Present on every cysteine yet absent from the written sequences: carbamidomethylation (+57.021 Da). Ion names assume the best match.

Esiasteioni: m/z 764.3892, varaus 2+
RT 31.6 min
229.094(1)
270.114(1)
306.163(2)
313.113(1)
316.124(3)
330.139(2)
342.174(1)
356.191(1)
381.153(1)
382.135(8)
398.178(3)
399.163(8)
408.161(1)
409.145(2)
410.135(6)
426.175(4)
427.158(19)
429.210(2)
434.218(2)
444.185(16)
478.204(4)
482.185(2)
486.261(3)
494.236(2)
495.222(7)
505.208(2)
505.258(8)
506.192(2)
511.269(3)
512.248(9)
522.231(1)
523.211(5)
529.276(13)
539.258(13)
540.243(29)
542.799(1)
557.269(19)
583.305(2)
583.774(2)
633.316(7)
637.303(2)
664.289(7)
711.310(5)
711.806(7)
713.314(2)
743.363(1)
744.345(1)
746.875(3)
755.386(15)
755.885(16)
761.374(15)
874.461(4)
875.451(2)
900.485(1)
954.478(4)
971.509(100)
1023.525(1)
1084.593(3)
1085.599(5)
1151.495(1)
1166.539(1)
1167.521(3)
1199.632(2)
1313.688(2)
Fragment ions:
229.094,internal NN
306.163,y2
313.113,b3-NH3
316.124,internal SNN
330.139,b3
426.175,b4-H2O
427.158,b4-NH3
429.210,internal SNNI
434.218,y3
444.185,b4
486.261,y8++
505.258,y4
529.276,a5
539.258,b5-H2O
540.243,b5-NH3
542.799,y9++
557.269,b5
633.316,y5
637.303,b6-NH3
744.345,y6-NH3
755.386,prec-H2O++
755.885,prec-NH3++
761.374,y6
874.461,y7
954.478,y8-NH3
971.509,y8
1023.525,b9
1084.593,y9
Leading candidate: QSNNIPIQQAQMR (0.99)
PTMs: none
Theoretical neutral mass: 1526.7624 Da
Precursor error: +1.0 ppm
Intensity explained: 73%
Neutral mass: 1526.764 Da

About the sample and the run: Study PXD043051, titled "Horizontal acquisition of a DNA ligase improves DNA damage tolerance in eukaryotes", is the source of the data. The specimen is from Adineta vaga. Experimental condition: material: whole animal soluble protein extract. The digestion used trypsin. The experiment used timsTOF Pro as its mass spectrometer.